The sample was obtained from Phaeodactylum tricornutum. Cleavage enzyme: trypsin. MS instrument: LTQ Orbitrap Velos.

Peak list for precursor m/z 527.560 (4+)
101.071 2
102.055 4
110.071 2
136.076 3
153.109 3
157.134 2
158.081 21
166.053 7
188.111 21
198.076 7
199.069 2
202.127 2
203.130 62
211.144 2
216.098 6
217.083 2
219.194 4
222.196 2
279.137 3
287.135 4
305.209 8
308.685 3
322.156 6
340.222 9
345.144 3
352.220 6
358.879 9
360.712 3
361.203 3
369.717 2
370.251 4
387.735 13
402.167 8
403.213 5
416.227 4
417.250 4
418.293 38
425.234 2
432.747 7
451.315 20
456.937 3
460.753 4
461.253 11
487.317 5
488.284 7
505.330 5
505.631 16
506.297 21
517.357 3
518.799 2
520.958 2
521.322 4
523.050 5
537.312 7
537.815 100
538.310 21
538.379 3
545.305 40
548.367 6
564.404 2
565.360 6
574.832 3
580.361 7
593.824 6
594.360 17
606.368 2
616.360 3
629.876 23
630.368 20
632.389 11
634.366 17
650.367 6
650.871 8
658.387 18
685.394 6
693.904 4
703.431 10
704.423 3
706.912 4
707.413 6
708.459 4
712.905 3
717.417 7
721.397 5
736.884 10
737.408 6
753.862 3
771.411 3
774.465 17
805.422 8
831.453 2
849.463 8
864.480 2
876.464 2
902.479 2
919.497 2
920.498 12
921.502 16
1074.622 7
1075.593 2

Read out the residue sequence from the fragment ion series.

The uncharged mass of the precursor at m/z 527.560 (4+) is 2106.211 Da.

The y ladder begins at 19.018 (water plus a proton) and is read from the C-terminus:
y1 451.315: +432.297 = K(+304.21)
y2 580.361: +129.046 = E
y3 717.417: +137.056 = H
y4 864.480: +147.063 = F
y6 1074.622: +210.142 = a gap consistent with L/I + P
Last y -> MH+ (whole peptide): 1032.60 = an unassigned stretch

The b series goes from the N-terminus, and its starting value is a proton (1.007):
b1 418.293: +417.286 = L/I with the terminal +304.21
b2 505.330: +87.037 = S
b3 634.366: +129.036 = E
b4 721.397: +87.031 = S
b5 849.463: +128.066 = Q
b6 920.498: +71.035 = A

The complement of y 1074.622 lies 113.11 from b 920.498: L/I

The steps fix [iTRAQ8plex]-LSESQAL<gap 210.142>FHEK[iTRAQ8plex], where a mass stands for residues that they leave open. Mass does not tell L from I, so L stands for either.

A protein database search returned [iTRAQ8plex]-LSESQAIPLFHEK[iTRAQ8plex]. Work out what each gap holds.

210.142: PL, 210.137 by calculation
Peptide mass: 2106.193 Da (calculated).

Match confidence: 0.90
Fragment assignments:
| m/z | ion |
|---|---|
| 101.07 | Imm-Q |
| 102.06 | Imm-E |
| 110.07 | Imm-H |
| 287.14 | int. SQA |
| 358.88 | y6(3+) |
| 418.29 | b1 |
| 432.75 | y4(2+) |
| 451.32 | y1 |
| 487.32 | b2-H2O |
| 505.33 | b2 |
| 523.05 | p-H2O(4+) |
| 537.82 | y6(2+) |
| 580.36 | y2 |
| 594.36 | y7(2+) |
| 606.37 | a3 |
| 616.36 | b3-H2O |
| 629.88 | y8(2+) |
| 634.37 | b3 |
| 685.39 | y9-NH3(2+) |
| 693.90 | y9(2+) |
| 717.42 | y3 |
| 721.40 | b4 |
| 737.41 | y10(2+) |
| 831.45 | b5-H2O |
| 849.46 | b5 |
| 864.48 | y4 |
| 902.48 | b6-H2O |
| 920.50 | b6 |
| 1074.62 | y6 |